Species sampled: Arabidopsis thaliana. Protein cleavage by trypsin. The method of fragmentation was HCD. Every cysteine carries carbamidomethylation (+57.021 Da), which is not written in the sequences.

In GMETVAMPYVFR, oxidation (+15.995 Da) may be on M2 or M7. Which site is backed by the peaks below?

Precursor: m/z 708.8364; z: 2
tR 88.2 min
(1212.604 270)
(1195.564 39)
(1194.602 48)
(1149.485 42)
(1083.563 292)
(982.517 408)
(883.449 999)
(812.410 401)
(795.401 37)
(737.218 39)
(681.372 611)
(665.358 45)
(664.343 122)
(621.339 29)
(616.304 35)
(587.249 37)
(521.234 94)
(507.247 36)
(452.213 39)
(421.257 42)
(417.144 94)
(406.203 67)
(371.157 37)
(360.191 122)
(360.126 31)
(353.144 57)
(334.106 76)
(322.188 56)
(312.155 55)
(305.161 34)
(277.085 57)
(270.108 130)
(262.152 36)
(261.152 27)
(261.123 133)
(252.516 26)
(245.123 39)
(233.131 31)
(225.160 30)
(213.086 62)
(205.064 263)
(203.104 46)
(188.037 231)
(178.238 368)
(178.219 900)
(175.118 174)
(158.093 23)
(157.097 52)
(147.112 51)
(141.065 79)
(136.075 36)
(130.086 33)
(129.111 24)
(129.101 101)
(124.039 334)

Checked against y6 at 812.410, y7 at 883.449 and y8 at 982.517: M2 fits, no fit for M7. Position of the modification: M2. Written out: GM[Oxidation]ETVAMPYVFR.

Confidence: almost certain, 99%
Peaks accounted for: 175.118 = y1; 322.188 = y2; 421.257 = y3; 681.372 = y5; 812.410 = y6; 883.449 = y7; 982.517 = y8; 1083.563 = y9; 1212.604 = y10; 205.064 = b2; 334.106 = b3; 158.093 = y1-NH3; 305.161 = y2-NH3; 664.343 = y5-NH3; 1194.602 = y10-H2O; 141.065 = b2-CH4SO; 270.108 = b3-CH4SO; 371.157 = b4-CH4SO; 417.144 = b4-H2O; 587.249 = b6-H2O; 261.123 = internal PY; 277.085 = internal M[Oxidation]E; 360.191 = internal PYV; 136.075 = imm. Y